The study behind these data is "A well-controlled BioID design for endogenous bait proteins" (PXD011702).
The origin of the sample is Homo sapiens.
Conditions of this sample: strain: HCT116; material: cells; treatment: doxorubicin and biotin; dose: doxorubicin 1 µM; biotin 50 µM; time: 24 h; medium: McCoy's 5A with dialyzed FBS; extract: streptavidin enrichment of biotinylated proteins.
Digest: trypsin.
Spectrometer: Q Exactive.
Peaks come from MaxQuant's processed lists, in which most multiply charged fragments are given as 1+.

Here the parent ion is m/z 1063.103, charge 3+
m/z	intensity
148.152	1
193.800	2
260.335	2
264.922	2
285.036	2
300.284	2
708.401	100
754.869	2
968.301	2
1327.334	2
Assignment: DEDDDSSIATDDEIYEDCTLM[Oxidation]SGLDYIK
Reliability: 0.60
Measured neutral mass: 3186.287 Da
Interpreted peaks: 708.401 = y6